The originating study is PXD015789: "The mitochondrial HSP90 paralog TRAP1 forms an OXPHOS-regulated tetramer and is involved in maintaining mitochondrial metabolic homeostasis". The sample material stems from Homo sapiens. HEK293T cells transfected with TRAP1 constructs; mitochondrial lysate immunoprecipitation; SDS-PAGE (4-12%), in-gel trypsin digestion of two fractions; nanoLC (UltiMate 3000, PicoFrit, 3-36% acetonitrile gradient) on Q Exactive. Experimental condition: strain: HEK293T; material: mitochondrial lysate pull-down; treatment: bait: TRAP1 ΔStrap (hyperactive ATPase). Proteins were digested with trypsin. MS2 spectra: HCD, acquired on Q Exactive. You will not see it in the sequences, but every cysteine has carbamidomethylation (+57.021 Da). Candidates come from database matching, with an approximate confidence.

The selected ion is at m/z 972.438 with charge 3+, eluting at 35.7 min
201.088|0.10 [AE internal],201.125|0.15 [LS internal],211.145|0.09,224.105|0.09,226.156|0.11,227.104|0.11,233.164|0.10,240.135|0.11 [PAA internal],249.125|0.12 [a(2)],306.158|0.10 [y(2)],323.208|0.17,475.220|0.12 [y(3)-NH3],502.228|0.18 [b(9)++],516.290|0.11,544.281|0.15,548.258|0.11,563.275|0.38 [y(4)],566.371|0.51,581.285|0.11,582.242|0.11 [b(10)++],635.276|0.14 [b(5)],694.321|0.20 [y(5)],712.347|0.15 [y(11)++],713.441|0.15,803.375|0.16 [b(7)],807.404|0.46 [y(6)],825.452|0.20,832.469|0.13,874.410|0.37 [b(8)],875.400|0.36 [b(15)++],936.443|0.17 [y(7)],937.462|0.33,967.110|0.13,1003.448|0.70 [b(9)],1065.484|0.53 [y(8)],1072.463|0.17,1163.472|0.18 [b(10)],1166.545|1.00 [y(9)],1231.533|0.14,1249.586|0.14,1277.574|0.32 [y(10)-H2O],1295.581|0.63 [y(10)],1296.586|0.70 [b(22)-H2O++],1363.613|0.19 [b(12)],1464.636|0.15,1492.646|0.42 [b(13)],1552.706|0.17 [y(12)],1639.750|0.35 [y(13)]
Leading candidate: FEDRSPAAECLSEKETEELMAWMR (prob. 99%)
Modifications: only the fixed ones | Calculated mass: 2914.2936 Da | Backbone bonds with an ion: 16 of 23 | Protein match: Heat shock protein 75 kDa, mitochondrial (TRAP1, Q12931) | Measured neutral mass: 2914.292 Da | Residues the ladder does not order: F1-S5, P6-A7, A21-W22, M23-R24